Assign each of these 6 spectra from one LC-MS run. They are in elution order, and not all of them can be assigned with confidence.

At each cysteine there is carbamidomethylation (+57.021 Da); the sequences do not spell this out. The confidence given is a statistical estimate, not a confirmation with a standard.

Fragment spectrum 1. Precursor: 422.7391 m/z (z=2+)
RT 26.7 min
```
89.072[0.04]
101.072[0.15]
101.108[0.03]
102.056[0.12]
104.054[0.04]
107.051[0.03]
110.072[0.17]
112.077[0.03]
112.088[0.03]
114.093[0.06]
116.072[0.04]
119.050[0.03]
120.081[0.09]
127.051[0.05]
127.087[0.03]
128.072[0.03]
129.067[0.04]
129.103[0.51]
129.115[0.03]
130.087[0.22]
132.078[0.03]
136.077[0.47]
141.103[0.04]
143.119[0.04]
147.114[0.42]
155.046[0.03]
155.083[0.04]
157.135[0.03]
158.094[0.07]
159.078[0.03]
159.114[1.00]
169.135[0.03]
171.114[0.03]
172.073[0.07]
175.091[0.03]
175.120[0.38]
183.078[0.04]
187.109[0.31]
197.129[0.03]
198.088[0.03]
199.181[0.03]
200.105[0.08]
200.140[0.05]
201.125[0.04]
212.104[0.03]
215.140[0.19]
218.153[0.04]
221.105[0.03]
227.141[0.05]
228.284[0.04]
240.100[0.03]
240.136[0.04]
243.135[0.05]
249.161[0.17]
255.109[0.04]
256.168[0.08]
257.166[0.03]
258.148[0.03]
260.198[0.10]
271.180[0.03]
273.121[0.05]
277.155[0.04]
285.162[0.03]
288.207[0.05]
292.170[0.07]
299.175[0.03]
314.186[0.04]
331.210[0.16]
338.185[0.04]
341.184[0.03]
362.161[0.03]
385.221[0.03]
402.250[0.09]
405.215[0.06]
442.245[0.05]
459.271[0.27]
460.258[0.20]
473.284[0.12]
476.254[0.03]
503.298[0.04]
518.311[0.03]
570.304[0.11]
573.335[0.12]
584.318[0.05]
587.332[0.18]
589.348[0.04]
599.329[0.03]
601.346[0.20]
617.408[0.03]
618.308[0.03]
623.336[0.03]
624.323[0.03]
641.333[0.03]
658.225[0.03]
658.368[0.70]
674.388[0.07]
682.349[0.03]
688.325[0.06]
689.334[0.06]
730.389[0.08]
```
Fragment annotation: 175.12 is y1 | 601.35 is y6 | 215.14 is a2 | 331.21 is y3 | 101.07 is imm Q | 473.28 is y5 | 102.06 is imm E | 402.25 is y4 | 730.39 is y7 | 158.09 is y1-NH3 | 243.14 is b2 | 584.32 is y6-NH3 | 314.19 is y3-NH3 | 112.09 is imm R-NH3 | 257.17 is y2-NH3 | 129.12 is imm R | 385.22 is y4-NH3
Call: LEQAAGVR selected as M+1
Confidence: probable
Could also be: n/a
Modifications: none
Calculated monoisotopic mass: 842.4610 Da
Explained intensity: 19%
Source protein: Dynactin subunit 2 (101735731, A0A8R1WKY0)

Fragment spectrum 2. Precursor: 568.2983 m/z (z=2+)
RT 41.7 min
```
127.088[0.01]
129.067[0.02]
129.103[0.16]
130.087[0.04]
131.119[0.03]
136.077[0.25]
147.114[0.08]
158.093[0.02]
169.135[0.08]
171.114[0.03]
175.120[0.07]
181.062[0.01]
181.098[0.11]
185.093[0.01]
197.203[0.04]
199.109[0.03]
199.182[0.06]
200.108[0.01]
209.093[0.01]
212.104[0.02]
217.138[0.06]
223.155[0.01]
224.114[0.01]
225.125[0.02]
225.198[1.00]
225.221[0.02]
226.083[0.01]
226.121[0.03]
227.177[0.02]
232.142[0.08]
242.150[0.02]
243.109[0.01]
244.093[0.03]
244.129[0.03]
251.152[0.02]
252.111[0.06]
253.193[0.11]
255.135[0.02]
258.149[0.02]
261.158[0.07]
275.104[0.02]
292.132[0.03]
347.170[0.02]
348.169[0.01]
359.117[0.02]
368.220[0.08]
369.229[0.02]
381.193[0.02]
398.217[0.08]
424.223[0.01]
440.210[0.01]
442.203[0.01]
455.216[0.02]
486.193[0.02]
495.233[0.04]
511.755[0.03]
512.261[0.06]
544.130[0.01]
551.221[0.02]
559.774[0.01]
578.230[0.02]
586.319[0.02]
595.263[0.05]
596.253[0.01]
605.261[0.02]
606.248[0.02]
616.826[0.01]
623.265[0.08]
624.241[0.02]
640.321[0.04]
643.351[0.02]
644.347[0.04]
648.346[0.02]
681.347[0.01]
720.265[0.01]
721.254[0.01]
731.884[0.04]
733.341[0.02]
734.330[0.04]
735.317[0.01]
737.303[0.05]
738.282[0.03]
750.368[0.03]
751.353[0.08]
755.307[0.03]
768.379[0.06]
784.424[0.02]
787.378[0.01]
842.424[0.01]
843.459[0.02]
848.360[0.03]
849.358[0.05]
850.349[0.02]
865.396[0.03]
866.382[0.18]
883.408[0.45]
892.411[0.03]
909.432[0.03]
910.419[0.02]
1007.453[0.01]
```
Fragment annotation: 225.20 is a2 | 883.41 is y7 | 866.38 is y7-NH3 | 129.10 is y1-H2O | 253.19 is b2 | 398.22 is y3 | 751.35 is y6-NH3 | 147.11 is y1 | 368.22 is b3 | 261.16 is y2 | 768.38 is y6 | 512.26 is y4 | 252.11 is int(NH) | 130.09 is y1-NH3 | 640.32 is y5 | 495.23 is y4-NH3 | 865.40 is y7-H2O | 244.09 is int(DQ) | 244.13 is y2-NH3 | 381.19 is y3-NH3 | 243.11 is int(QN) | 224.11 is int(NH-CO) | 442.20 is y7(2+)
Call: (+26)-LIDQQNHNK
Confidence: likely
Could also be: n/a

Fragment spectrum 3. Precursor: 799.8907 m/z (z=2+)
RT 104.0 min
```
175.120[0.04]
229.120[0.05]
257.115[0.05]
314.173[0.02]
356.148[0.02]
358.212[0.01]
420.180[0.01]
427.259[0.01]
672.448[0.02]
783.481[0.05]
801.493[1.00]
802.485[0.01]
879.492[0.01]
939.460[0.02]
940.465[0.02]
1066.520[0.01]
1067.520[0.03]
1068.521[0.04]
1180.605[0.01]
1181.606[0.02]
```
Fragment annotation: 257.12 is b2 | 229.12 is a2 | 175.12 is y1 | 420.18 is b3 | 1066.52 is y11
Call: (ac)-DVYLGAGALAGAYCR
Confidence: unlikely
Could also be: n/a

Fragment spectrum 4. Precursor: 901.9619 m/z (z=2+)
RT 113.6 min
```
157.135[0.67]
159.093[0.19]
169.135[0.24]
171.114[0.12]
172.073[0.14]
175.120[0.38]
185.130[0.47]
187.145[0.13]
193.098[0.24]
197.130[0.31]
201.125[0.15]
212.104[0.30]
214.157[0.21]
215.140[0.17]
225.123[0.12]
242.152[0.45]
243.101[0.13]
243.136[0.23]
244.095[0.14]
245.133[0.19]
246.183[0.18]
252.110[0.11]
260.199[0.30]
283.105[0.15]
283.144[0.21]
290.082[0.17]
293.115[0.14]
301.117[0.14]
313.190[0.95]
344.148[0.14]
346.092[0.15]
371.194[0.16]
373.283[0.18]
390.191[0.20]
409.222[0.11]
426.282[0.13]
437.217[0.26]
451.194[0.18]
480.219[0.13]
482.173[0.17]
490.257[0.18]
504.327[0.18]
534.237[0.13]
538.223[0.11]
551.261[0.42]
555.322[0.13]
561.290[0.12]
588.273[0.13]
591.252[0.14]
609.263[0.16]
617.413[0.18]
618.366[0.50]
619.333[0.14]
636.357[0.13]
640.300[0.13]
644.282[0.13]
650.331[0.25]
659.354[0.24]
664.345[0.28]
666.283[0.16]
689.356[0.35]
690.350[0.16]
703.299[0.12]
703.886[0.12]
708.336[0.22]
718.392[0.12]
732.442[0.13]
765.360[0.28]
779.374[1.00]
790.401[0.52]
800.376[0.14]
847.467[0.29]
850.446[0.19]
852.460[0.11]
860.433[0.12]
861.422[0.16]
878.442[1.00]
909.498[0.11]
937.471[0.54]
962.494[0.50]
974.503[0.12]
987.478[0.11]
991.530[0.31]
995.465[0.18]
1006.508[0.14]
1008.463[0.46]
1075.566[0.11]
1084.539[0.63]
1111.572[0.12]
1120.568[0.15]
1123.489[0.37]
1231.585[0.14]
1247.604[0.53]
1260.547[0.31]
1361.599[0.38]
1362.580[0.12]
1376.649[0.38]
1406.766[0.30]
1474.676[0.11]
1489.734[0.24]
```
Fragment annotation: 313.19 is b3 | 157.14 is a2 | 1084.54 is y10 | 937.47 is y9 | 1247.60 is y11 | 790.40 is y8 | 185.13 is b2 | 1376.65 is y12 | 689.36 is y7 | 1489.73 is y13 | 490.26 is y4 | 246.18 is y2 | 371.19 is int(QLE) | 344.15 is int(DEV) | 244.10 is int(GAD) | 555.32 is b5 | 561.29 is y5
Call: ALQLEYFFTAGADEVK selected as M+1
Confidence: confident
Could also be: n/a
Modifications: none
Calculated monoisotopic mass: 1800.8934 Da
Explained intensity: 26%

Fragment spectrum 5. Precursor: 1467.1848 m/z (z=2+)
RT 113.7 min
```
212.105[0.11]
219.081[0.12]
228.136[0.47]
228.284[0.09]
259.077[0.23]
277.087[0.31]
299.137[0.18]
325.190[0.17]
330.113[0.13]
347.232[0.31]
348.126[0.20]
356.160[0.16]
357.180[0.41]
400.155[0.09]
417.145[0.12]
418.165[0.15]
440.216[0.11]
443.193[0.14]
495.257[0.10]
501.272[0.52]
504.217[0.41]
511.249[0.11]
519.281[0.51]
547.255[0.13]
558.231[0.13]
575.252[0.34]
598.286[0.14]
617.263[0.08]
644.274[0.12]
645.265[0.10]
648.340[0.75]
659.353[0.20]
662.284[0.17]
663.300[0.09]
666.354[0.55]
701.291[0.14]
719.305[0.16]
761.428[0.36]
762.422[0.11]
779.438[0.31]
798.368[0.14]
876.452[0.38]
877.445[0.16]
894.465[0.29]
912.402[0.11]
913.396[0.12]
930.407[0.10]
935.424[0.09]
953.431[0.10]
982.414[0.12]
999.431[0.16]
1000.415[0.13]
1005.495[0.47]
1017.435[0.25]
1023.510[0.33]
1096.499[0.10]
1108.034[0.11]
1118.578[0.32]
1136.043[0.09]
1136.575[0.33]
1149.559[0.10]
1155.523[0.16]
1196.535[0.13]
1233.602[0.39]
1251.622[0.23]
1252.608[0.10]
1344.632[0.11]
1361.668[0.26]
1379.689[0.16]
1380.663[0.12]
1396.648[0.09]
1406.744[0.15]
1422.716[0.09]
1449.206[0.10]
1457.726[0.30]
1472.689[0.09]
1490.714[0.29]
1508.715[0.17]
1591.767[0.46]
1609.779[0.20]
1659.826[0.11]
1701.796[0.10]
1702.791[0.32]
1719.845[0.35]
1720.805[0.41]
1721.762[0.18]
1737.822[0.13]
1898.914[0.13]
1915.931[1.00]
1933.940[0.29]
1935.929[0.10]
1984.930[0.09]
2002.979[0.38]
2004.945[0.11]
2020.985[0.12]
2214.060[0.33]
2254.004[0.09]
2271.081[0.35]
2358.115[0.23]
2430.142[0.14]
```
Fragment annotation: 648.34 is y6-H2O | 666.35 is y6 | 501.27 is y5-H2O | 519.28 is y5 | 1005.50 is y9-H2O | 228.14 is b2 | 1591.77 is y14-H2O | 504.22 is b4 | 1720.81 is y15 | 357.18 is b3 | 1233.60 is y11-H2O | 876.45 is y8-H2O | 761.43 is y7-H2O | 575.25 is b5 | 1023.51 is y9 | 1118.58 is y10-H2O | 1702.79 is y15-H2O | 779.44 is y7 | 277.09 is int(EM(ox)) | 347.23 is y3 | 1490.71 is y13-H2O | 894.47 is y8 | 1361.67 is y12-H2O | 1017.44 is b10 | 259.08 is int(EM(ox)-H2O) | 1251.62 is y11 | 1609.78 is y14 | 348.13 is int(EM(ox)A) | 299.14 is int(PNS) | 662.28 is b6 | 1508.72 is y13 | 1379.69 is y12 | 719.31 is b7 | 999.43 is b10-H2O | 356.16 is int(SGPN) | 877.45 is y8-NH3 | 701.29 is b7-H2O | 2430.14 is y23 | 598.29 is b6-CH4SO | 1000.42 is b10-NH3 | 547.26 is a5 | 330.11 is int(EM(ox)A-H2O) | 1898.91 is y17-H2O | 558.23 is b5-NH3 | 1196.54 is b12-NH3 | 644.27 is b6-H2O | 219.08 is int(M(ox)A) | 212.11 is int(PN) | 912.40 is b9-H2O | 440.22 is b4-CH4SO | 1108.03 is y20(2+) | 1149.56 is b12-CH4SO | 930.41 is b9 | 495.26 is int(PNSPV) | 645.27 is b6-NH3
Call: NIEM(ox)ASGPNSPVQ(-nh3)TEQDIEDIFGDSLK
Confidence: likely
Could also be: NIEM(ox)ASGPN(-nh3)SPVQTEQDIEDIFGDSLK (unlikely)
The site of the modification is ambiguous.

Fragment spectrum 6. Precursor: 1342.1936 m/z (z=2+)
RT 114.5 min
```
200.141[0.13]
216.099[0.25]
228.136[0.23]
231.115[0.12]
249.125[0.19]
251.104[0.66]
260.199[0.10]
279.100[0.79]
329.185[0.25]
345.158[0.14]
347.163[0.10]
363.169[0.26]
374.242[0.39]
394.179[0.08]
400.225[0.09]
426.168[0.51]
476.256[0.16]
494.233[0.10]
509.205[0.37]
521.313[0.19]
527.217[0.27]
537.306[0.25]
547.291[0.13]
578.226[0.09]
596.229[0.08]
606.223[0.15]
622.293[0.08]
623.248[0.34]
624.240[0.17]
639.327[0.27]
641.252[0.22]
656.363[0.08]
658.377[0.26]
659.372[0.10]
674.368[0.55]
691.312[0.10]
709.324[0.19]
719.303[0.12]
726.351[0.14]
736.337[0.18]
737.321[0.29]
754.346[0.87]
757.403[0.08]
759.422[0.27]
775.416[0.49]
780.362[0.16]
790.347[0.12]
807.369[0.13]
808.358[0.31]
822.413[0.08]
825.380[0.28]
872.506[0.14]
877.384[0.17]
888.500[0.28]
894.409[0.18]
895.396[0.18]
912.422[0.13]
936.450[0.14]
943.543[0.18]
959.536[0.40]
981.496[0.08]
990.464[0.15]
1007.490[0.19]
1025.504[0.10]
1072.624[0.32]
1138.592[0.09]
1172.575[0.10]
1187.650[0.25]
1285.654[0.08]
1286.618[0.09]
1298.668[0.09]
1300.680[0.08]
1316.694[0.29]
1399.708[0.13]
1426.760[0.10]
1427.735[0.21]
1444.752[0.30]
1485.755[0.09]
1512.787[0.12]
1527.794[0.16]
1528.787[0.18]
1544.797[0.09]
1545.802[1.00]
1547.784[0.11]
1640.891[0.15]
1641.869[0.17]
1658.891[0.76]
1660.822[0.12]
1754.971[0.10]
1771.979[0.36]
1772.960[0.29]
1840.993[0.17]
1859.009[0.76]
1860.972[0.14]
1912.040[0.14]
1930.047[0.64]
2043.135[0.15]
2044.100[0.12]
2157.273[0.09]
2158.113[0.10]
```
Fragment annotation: 1545.80 is y13 | 754.35 is b6 | 279.10 is b2 | 1859.01 is y16 | 1658.89 is y14 | 251.10 is a2 | 1930.05 is y17 | 674.37 is y5 | 426.17 is b3 | 775.42 is y6 | 959.54 is y8 | 374.24 is y3 | 509.21 is b4-H2O | 1771.98 is y15 | 623.25 is b5-H2O | 1072.62 is y9 | 808.36 is b7-NH3 | 1444.75 is y12 | 1316.69 is y11 | 737.32 is b6-NH3 | 888.50 is y7 | 825.38 is b7 | 527.22 is b4 | 363.17 is int(FTN) | 216.10 is int(TN) | 1187.65 is y10 | 329.19 is int(TNL) | 228.14 is int(NL) | 1427.74 is y12-NH3 | 1007.49 is b9-H2O | 521.31 is y4 | 249.13 is int(FT) | 894.41 is b8-H2O | 1528.79 is y13-NH3 | 736.34 is b6-H2O | 895.40 is b8-NH3 | 1641.87 is y14-NH3 | 1840.99 is y16-H2O | 624.24 is b5-NH3 | 1527.79 is y13-H2O | 476.26 is int(FTNL) | 1640.89 is y14-H2O | 2043.14 is y18 | 1912.04 is y17-H2O | 345.16 is int(FTN-H2O) | 726.35 is a6 | 200.14 is int(NL-CO) | 912.42 is b8 | 807.37 is b7-H2O | 231.12 is int(FT-H2O) | 1025.50 is b9 | 260.20 is y2 | 1426.76 is y12-H2O | 1138.59 is b10 | 400.23 is int(TNLA) | 1298.67 is y11-H2O | 757.40 is y6-H2O
Call: DYFTNLASLLTQEDIALTH(ox)FNLK
Confidence: likely
Could also be: n/a

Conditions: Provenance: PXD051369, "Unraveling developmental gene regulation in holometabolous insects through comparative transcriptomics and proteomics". The sample was sourced from Bombyx mori. Recorded for this sample: material: whole animal; time: egg, freshly laid (white); stage: egg. Proteolysis was carried out with trypsin. MS2 spectra: HCD, acquired on Orbitrap Exploris 480.